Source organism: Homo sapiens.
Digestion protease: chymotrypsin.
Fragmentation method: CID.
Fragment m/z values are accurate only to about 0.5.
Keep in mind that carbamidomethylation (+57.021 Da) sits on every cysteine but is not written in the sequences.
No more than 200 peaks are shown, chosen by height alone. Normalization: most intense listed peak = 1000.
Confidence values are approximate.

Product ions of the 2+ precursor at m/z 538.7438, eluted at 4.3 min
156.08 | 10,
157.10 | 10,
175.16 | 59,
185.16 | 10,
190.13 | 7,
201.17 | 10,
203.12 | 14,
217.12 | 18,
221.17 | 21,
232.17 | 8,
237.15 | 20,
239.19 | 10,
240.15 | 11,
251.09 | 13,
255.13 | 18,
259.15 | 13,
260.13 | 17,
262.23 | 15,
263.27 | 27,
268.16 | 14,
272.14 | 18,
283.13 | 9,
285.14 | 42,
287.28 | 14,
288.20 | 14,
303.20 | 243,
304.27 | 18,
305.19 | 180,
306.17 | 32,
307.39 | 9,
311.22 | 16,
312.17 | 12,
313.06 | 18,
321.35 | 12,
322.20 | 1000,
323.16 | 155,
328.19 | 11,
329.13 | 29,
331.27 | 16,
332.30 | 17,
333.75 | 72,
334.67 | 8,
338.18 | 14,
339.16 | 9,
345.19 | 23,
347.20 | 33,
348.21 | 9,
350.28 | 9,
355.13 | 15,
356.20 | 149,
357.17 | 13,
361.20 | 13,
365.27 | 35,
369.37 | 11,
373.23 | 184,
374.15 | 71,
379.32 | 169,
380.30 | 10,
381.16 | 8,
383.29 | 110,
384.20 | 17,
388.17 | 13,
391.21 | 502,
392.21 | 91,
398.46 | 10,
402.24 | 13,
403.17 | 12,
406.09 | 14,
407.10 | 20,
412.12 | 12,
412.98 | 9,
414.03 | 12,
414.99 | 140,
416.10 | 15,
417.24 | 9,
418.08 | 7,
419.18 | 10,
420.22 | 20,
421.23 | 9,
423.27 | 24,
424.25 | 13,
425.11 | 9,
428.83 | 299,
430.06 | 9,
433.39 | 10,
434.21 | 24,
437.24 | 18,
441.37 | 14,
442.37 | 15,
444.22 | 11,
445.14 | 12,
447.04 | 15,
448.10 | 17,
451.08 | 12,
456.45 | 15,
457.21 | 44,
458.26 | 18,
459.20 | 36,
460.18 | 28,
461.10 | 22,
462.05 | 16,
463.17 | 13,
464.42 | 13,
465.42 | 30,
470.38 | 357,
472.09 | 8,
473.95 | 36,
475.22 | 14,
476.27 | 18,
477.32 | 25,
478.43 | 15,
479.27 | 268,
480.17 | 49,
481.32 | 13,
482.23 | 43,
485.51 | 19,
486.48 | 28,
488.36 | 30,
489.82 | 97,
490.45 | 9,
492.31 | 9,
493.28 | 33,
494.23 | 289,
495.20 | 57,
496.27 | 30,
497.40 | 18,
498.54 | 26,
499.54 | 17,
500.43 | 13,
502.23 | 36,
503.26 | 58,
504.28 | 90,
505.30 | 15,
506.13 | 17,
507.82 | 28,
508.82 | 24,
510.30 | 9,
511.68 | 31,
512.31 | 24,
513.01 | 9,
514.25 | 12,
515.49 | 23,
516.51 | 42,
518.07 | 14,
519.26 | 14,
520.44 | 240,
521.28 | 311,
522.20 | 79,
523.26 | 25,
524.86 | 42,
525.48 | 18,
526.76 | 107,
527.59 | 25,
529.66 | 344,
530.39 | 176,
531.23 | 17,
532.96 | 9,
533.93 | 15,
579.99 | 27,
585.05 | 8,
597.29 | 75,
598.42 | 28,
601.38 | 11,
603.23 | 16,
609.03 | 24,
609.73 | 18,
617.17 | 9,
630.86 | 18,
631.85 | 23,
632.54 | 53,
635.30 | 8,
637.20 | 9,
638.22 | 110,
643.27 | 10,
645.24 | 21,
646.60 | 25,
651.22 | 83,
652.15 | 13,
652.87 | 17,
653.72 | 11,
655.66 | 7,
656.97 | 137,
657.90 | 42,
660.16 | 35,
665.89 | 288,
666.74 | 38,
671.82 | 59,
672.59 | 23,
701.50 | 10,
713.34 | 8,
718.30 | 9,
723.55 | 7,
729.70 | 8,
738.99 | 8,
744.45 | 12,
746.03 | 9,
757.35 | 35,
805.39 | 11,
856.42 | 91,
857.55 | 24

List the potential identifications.
1) RDSTHCVTT - 99%

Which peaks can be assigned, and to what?
221.17 (y2+); 379.32 (b6++); 428.83 (b7++); 470.38 (b8-H2O++); 479.27 (b8++); 529.66 (parent-H2O++); 597.29 (b5+); 598.42 (b5+ iso1); 757.35 (b6+); 856.42 (b7+); 857.55 (b7+ iso1)

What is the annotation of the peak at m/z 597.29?
Peak m/z 597.29 -> b5+: the first 5 residues (RDSTH), charge 1+.